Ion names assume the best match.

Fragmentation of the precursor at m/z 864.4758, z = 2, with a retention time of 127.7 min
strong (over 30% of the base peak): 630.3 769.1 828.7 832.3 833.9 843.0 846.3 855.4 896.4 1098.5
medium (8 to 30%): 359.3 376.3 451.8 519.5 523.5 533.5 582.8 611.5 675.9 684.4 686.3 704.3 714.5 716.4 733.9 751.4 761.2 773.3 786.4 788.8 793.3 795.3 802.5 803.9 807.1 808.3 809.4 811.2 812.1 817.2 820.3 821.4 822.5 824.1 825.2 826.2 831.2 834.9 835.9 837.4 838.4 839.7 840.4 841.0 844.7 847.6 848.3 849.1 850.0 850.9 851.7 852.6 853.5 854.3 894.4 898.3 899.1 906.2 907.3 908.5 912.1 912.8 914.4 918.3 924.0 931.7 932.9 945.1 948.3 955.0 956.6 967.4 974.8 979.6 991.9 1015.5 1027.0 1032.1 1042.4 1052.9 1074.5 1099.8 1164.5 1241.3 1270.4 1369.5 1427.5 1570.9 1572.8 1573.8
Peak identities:
mz,ion
376.3,y1
630.3,b4
686.3,y3
761.2,b5
832.3,b6
855.4,prec-18^2
896.4,y5
967.4,y6
1042.4,b8
1098.5,y7
Peptide candidates:
* [+229.1629]-EVGDMAPIYFK[+229.1629], very strong, 99%
PTMs: a TMT 6/10/11-plex tag on the N-terminus and a TMT 6/10/11-plex tag on K11; Monoisotopic mass: 1726.9370 Da; Precursor error: +0.0 ppm; Intensity explained: 20%; Bond coverage: 5 of 10; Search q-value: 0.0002; Protein: CWF19-like protein 2 (CWF19L2, Q2TBE0); Order taken from the database: E1-D4, P7-I8, Y9-F10

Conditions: Derived from Homo sapiens. Recorded for this sample: run type: fraction series; material: hiPSC-derived pancreatic endocrine cells and adult pancreatic islets (mixed in TMT pool); extract: basic pH reversed-phase peptide fraction. The proteins had been digested by trypsin. Measured on Orbitrap Fusion (CID). Fragment masses are of low resolution, good to about 0.5 m/z.